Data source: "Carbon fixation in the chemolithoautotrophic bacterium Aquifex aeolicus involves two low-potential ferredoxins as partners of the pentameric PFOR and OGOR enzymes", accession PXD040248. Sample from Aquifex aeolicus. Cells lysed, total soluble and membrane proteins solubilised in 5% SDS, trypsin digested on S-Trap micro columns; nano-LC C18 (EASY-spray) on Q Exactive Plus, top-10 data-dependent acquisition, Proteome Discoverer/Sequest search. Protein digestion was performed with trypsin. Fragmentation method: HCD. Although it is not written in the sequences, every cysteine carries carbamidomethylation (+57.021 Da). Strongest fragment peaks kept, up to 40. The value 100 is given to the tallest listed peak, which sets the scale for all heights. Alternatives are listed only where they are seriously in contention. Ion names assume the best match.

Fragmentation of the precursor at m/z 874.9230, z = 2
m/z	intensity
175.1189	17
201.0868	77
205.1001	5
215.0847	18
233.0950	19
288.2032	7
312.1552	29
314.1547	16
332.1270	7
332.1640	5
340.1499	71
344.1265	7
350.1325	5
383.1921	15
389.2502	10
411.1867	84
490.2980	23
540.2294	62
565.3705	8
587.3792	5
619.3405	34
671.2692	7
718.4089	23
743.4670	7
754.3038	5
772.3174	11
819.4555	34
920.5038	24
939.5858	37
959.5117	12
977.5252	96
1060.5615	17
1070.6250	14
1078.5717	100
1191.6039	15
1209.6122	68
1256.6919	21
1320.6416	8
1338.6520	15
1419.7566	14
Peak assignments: 175.1189: y1 +R; 288.2032: y2 +I; 389.2502: y3 +T; 490.2980: y4 +T; 619.3405: y5 +E; 718.4089: y6 +V; 819.4555: y7 +T; 920.5038: y8 +T; 977.5252: y9 +G; 1078.5717: y10 +T; 1209.6122: y11 +M; 1338.6520: y12 +E; 340.1499: b3 +[-17.0265]-QDI; 411.1867: b4 +A; 540.2294: b5 +E; 671.2692: b6 +M; 772.3174: b7 +T; 959.5117: y9-H2O; 1060.5615: y10-H2O; 1191.6039: y11-H2O; 1320.6416: y12-H2O; 754.3038: b7-H2O; 312.1552: a3; 383.1921: a4; 201.0868: int. AE; 205.1001: int. MT-CO; 215.0847: int. MT-H2O; 233.0950: int. MT; 332.1270: int. AEM
Peptide: [-17.0265]-QDIAEMTGTTVETTIR
Assignment confidence: 99%
Alternative assignments: n/a
PTMs: cyclisation to pyroglutamate on the N-terminus
Formula: C72H121N19O29S
Mass error: +0.9 ppm
Explained intensity: 87%
Cleavages seen: 13 of 15
Observed mass: 1747.831 Da
Stretches of unproven order: Q1-I3